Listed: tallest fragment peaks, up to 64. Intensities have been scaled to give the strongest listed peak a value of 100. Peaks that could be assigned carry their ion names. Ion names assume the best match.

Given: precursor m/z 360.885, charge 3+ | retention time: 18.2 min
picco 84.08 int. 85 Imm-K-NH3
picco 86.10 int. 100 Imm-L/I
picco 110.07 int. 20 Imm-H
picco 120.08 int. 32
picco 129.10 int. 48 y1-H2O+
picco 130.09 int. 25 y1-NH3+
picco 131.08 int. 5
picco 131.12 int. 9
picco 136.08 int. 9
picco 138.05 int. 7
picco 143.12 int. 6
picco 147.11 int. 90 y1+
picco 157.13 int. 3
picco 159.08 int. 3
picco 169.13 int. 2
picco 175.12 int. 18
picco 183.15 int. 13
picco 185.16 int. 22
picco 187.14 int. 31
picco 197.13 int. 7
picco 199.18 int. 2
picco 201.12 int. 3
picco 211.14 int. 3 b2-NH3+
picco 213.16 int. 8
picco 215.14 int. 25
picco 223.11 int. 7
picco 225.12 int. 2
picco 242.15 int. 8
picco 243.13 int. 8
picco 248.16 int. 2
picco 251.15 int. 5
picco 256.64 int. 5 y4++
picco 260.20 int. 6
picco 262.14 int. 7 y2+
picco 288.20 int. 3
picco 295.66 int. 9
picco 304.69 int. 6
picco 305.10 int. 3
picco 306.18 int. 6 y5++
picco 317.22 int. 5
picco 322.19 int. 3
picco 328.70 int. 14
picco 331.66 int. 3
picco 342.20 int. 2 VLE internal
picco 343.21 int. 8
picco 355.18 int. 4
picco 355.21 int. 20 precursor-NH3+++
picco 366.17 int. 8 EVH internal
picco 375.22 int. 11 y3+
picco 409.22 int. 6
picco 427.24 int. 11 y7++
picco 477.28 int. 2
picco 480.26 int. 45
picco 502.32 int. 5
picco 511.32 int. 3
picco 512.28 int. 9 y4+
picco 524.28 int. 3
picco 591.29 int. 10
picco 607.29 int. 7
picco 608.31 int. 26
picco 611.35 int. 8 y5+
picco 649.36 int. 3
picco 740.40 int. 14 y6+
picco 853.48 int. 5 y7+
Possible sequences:
* KVLEVHIDK | 0.99
PTMs: none; Chemical formula: C49H85N13O14; Bonds covered: 7 of 8; Protein: DnaJ homolog subfamily A member 1 (PSYICH_LOCUS5665, A0A9P0CVB0); Observed mass: 1079.633 Da; Stretches of unproven order: K1-V2

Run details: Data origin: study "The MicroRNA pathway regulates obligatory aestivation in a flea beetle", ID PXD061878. The material is from Psylliodes chrysocephalus. Experimental condition: material: whole body, adult females (pool of 4). Digested with trypsin. MS2 spectra: HCD, acquired on Q Exactive.